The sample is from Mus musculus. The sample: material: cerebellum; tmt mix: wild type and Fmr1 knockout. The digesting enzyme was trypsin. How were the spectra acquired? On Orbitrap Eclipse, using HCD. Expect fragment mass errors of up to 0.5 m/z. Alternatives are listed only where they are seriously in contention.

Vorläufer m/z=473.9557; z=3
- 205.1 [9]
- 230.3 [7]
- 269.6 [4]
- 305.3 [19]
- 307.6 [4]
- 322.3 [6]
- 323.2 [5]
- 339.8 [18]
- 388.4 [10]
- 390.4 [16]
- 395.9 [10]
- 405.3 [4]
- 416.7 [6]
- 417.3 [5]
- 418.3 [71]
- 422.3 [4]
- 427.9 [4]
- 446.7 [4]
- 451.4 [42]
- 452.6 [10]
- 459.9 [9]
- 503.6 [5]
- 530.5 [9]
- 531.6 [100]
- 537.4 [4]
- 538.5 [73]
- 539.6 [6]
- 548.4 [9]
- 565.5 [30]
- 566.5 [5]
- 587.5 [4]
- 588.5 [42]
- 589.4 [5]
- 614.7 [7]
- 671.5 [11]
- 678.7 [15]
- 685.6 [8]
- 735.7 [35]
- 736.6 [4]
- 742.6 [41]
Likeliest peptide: (tmtpro)-IIM(ox)GFSK(tmtpro) [99%]
Modified residues: a TMTpro tag on the N-terminus, oxidation on M3 and a TMTpro tag on K7
Formula: C53[13C]14H112N10[15N]4O16S
Bonds covered: 6 of 6
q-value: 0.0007
Neutral mass: 1418.845 Da
Fragment matches:
- 205.1 [9] [unknown]
- 230.3 [7] [unknown]
- 269.6 [4] [unknown]
- 305.3 [19] [unknown]
- 307.6 [4] [unknown]
- 322.3 [6] [unknown]
- 323.2 [5] [unknown]
- 339.8 [18] [unknown]
- 388.4 [10] [unknown]
- 390.4 [16] [a1]
- 395.9 [10] [unknown]
- 405.3 [4] [unknown]
- 416.7 [6] [unknown]
- 417.3 [5] [unknown]
- 418.3 [71] [b1]
- 422.3 [4] [unknown]
- 427.9 [4] [unknown]
- 446.7 [4] [unknown]
- 451.4 [42] [y1]
- 452.6 [10] [unknown]
- 459.9 [9] [unknown]
- 503.6 [5] [a2]
- 530.5 [9] [unknown]
- 531.6 [100] [b2]
- 537.4 [4] [unknown]
- 538.5 [73] [y2]
- 539.6 [6] [y2 M+1]
- 548.4 [9] [unknown]
- 565.5 [30] [unknown]
- 566.5 [5] [unknown]
- 587.5 [4] [unknown]
- 588.5 [42] [unknown]
- 589.4 [5] [unknown]
- 614.7 [7] [unknown]
- 671.5 [11] [unknown]
- 678.7 [15] [b3]
- 685.6 [8] [y3]
- 735.7 [35] [b4]
- 736.6 [4] [b4 M+1]
- 742.6 [41] [y4]